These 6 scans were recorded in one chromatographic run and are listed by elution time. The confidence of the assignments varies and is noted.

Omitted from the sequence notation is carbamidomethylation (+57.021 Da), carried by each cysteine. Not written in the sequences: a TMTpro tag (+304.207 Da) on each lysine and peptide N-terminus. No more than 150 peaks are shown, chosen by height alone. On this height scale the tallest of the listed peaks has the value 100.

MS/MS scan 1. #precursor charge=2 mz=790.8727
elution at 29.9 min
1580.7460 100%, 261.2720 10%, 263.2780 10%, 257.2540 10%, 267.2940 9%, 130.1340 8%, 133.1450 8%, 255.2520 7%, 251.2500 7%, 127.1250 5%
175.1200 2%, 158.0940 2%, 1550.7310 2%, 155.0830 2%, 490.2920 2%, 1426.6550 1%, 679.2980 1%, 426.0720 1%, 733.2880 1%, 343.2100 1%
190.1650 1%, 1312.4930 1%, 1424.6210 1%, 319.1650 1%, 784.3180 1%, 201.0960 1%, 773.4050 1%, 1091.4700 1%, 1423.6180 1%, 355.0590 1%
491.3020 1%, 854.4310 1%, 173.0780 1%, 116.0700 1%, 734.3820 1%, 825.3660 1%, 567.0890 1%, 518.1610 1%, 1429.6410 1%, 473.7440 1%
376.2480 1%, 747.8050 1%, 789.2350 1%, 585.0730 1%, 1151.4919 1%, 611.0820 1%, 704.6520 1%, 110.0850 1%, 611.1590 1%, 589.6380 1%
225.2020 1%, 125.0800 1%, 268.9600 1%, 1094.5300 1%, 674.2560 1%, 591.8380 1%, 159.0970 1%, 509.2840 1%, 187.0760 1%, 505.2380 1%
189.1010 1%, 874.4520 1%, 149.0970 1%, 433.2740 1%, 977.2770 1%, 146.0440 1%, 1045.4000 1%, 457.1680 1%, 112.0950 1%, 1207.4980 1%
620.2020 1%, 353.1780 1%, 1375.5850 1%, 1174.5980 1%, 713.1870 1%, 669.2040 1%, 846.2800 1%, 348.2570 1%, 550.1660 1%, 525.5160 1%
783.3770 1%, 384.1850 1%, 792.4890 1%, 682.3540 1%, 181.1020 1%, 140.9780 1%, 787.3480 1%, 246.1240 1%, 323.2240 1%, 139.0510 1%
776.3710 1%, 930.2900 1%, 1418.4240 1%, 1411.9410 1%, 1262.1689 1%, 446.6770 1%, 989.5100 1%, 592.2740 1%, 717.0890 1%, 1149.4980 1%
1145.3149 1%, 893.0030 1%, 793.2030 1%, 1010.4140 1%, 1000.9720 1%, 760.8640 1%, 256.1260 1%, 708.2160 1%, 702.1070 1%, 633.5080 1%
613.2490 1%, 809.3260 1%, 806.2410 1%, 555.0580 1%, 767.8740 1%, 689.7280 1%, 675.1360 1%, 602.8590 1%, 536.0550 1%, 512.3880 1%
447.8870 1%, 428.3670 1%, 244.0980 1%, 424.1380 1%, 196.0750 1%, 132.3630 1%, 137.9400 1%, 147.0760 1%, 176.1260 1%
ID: AGGPGEESSADGSR [low]
Identified fragments: y1+ (175.1200) | y5+ (505.2380) | y6+ (592.2740) | y7+ (679.2980) | y11+ (1091.4700) | b1+ (376.2480) | b2+ (433.2740) | b3+ (490.2920) | b6+ (773.4050) | y1-NH3+ (158.0940) | a1+ (348.2570) | parent+ (1580.7460) | reporter (127.1250) | reporter (130.1340) | reporter (133.1450) | y1-NH3+ isotope (159.0970)

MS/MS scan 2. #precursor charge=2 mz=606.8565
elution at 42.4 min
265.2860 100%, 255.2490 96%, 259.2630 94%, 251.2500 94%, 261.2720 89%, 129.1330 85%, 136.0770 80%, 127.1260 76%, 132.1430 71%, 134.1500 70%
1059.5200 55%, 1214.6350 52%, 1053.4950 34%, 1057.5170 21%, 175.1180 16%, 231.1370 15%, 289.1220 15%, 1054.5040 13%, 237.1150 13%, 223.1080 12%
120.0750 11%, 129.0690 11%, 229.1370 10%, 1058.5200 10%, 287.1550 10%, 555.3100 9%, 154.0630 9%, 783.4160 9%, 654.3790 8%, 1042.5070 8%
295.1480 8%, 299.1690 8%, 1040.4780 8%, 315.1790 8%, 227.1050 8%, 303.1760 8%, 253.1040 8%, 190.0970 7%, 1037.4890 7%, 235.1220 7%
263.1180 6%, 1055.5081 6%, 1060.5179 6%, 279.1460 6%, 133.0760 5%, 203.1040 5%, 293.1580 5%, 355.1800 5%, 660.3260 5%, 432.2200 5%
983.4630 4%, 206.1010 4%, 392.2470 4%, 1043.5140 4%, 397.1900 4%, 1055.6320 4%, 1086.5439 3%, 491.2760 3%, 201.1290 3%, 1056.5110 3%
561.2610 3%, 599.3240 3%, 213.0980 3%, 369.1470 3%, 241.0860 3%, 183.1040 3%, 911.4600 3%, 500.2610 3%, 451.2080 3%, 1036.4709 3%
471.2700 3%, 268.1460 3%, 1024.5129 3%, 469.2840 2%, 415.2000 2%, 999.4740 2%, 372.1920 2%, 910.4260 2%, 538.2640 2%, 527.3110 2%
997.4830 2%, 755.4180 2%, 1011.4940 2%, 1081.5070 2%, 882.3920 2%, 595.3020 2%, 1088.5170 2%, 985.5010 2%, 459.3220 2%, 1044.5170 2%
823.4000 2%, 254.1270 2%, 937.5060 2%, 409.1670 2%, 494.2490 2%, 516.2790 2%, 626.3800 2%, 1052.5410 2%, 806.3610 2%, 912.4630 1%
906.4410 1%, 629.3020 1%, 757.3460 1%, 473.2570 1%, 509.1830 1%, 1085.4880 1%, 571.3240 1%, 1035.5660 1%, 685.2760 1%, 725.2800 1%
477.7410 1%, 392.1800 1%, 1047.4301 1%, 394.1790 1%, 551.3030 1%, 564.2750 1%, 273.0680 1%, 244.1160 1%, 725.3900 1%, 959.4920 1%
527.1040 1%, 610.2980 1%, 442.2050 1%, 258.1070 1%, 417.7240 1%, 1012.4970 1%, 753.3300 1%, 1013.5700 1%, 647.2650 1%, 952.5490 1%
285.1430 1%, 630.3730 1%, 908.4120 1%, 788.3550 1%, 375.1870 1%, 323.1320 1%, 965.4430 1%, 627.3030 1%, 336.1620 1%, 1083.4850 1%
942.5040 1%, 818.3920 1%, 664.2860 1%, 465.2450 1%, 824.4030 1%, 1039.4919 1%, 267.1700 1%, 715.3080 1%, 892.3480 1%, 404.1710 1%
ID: not identified
Some peaks fit a peptide that may have been co-isolated: SYVEEQR, 2+, precursor 607.82. Ions: y1+ (175.1180) | y2+ (303.1760) | y3+ (432.2200) | b2+ (555.3100) | y4+ (561.2610) | b3+ (654.3790) | b4+ (783.4160) | y6+ (823.4000) | b5+ (912.4630)

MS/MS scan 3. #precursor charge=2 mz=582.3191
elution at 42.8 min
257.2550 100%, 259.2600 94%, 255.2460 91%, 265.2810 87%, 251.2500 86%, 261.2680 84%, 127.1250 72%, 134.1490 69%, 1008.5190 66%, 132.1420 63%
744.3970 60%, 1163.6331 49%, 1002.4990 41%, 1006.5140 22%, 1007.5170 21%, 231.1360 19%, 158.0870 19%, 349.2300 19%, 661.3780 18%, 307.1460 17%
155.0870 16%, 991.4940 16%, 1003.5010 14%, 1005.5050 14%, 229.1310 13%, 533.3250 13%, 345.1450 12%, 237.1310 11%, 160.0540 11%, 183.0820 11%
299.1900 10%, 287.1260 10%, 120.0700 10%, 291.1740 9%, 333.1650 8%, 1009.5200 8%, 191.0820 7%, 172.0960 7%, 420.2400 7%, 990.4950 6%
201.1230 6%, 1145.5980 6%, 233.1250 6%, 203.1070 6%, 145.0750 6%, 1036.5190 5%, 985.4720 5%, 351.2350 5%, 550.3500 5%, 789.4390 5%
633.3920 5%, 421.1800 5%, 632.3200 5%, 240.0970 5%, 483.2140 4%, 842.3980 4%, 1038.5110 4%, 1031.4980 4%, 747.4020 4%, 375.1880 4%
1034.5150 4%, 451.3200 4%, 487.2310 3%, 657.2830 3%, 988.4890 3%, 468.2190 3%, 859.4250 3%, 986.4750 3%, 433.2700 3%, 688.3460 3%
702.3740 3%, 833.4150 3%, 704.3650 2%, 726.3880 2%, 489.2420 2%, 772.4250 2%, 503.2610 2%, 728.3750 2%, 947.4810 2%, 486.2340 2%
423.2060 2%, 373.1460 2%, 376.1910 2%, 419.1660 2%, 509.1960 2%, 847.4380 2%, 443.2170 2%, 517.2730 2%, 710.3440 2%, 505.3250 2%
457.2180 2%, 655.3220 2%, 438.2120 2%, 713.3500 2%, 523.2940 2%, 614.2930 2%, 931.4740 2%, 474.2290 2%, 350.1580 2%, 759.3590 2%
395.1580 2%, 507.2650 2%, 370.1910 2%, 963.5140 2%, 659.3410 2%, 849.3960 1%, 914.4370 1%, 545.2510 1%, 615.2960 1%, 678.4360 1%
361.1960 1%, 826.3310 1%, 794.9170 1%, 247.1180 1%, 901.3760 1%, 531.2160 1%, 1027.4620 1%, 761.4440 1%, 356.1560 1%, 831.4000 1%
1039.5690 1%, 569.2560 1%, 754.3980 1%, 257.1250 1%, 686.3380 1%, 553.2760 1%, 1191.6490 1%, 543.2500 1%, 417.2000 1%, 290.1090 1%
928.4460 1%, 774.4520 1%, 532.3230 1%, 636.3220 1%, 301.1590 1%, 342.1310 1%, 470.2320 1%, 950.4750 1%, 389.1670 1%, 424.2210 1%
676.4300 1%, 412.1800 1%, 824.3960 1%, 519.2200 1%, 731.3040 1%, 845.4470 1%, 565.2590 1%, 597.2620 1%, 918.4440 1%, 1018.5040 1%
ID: not identified

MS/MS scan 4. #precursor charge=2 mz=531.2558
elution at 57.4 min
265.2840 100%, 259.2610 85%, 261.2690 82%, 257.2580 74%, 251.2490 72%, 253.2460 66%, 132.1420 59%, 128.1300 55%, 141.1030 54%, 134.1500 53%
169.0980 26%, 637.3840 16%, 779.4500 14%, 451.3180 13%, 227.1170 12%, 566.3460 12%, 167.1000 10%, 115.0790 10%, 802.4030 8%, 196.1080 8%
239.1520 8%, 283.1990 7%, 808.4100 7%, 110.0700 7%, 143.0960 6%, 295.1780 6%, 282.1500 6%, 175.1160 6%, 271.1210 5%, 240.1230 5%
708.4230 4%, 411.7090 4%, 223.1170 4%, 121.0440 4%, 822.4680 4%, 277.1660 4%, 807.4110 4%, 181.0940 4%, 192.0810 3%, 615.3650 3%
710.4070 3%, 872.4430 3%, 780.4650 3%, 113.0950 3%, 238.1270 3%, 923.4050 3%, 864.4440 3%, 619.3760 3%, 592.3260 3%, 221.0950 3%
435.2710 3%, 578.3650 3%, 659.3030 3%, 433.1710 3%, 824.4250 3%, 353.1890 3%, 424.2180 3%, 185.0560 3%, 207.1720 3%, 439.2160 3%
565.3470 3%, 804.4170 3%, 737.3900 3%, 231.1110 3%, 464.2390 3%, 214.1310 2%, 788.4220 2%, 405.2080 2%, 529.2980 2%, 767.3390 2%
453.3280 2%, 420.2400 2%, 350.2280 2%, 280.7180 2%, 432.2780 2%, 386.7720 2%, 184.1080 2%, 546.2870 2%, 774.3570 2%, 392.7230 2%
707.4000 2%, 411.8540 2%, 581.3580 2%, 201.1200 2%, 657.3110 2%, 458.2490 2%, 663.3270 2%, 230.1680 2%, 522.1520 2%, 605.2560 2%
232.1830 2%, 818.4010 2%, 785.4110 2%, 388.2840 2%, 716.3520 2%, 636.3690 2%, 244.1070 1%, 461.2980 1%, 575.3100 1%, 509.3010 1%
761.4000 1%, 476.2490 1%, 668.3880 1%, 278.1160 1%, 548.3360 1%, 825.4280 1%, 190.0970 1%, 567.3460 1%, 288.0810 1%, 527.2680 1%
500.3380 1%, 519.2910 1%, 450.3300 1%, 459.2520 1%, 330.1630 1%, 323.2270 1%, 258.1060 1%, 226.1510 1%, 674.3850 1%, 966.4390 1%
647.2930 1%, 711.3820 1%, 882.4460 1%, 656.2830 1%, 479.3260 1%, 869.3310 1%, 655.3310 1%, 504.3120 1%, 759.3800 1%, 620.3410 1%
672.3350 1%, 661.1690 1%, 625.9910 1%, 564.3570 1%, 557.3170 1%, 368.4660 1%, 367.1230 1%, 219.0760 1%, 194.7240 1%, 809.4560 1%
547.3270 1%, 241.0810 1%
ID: not identified

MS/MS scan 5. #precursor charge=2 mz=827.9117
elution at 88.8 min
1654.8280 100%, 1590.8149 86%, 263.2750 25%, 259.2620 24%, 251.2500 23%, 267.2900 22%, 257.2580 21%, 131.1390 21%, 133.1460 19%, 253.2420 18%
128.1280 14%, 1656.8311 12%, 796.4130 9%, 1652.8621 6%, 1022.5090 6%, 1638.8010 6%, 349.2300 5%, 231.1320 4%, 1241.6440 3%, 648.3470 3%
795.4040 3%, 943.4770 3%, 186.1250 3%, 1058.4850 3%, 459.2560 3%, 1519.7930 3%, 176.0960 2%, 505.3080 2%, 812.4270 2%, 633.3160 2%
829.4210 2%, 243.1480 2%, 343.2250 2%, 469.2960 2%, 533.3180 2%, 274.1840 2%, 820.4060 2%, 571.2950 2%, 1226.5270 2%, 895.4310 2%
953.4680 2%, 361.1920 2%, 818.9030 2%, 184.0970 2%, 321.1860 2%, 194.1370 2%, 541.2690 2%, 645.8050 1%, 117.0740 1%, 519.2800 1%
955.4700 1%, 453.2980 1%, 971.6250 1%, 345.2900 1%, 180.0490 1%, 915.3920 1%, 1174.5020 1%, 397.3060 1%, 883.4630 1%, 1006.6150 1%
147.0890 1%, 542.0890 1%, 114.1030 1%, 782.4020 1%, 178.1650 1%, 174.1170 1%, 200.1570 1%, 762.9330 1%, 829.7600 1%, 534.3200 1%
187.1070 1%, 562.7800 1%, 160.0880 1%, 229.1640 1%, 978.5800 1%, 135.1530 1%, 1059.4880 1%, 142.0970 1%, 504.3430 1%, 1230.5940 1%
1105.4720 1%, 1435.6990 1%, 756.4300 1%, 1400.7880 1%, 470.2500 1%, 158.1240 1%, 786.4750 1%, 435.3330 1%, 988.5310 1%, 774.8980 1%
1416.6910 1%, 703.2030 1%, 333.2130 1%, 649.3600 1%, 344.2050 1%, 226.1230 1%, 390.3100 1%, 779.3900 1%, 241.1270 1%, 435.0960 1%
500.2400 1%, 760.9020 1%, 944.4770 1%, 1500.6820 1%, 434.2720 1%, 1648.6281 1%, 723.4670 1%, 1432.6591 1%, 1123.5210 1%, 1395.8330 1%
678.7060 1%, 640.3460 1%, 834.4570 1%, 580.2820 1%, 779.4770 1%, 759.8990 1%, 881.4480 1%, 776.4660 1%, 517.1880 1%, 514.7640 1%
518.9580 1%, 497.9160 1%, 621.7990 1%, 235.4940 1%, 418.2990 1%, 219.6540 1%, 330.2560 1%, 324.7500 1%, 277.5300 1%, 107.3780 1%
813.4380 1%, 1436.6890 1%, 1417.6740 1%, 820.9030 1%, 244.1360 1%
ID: IDDMTAAPM(+15.99)DVR [fairly high]
Precursor error: +3.7 ppm
Identified fragments: y2+ (274.1840) | b1+ (418.2990) | b2+ (533.3180) | b3+ (648.3470) | b4+ (779.3900) | b7+ (1022.5090) | y6-CH4SO+ (640.3460) | y8-CH4SO+ (812.4270) | y10-NH3+ (1105.4720) | b11-CH4SO+ (1416.6910) | a1+ (390.3100) | parent-H2O++ (818.9030) | reporter (128.1280) | reporter (131.1390) | reporter (133.1460) | reporter (135.1530) | b2+ isotope (534.3200)

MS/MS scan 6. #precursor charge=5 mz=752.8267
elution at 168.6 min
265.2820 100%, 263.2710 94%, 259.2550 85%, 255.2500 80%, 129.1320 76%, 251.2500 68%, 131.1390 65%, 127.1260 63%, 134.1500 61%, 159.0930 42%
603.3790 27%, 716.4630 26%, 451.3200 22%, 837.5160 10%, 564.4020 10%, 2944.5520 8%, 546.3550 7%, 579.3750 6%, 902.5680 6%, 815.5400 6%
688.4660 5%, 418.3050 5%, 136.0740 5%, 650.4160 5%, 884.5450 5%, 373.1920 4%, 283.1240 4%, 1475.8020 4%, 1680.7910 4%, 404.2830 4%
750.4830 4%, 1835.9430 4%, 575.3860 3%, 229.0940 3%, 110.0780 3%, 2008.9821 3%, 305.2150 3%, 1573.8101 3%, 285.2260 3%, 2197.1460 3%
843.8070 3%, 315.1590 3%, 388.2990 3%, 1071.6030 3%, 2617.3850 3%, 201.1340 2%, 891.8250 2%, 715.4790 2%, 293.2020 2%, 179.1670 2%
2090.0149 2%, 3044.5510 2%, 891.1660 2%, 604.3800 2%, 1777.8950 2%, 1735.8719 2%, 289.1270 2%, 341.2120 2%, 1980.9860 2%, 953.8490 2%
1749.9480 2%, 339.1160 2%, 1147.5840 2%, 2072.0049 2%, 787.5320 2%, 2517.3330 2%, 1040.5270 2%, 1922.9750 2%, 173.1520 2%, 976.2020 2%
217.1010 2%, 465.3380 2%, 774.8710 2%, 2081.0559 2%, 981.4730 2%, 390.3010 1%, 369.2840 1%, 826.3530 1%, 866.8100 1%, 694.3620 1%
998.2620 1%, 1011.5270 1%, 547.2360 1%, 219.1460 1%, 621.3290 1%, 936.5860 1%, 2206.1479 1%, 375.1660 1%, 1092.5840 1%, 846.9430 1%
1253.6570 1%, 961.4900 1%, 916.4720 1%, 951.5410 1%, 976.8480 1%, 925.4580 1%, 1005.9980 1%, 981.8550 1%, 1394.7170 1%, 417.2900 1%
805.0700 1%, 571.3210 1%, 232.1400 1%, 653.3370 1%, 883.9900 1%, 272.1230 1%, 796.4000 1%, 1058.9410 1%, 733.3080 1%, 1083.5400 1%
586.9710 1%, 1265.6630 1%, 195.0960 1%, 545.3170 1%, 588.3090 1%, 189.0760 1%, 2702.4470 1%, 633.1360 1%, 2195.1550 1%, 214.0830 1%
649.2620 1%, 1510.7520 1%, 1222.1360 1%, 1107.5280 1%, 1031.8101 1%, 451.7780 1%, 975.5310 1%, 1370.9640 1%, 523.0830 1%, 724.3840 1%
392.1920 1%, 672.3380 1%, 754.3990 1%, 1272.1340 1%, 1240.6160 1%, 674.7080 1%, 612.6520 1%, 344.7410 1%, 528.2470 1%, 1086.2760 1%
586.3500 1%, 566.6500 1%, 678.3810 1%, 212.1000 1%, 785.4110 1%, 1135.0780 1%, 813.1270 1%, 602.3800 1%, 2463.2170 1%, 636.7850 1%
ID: no peptide assigned

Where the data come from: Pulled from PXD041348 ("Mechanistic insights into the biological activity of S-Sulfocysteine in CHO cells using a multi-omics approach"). Material from Cricetulus griseus was analysed. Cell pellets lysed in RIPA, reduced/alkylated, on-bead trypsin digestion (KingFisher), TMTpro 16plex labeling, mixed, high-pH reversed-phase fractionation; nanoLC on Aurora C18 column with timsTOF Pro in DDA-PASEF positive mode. Recorded for this sample: run type: fraction series; strain: CHO-K1 GS; material: cells; extract: tryptic peptides, high pH reversed-phase fraction; fraction: fraction 1. Digestion of the proteins employed trypsin. What were the spectra measured on? timsTOF Pro.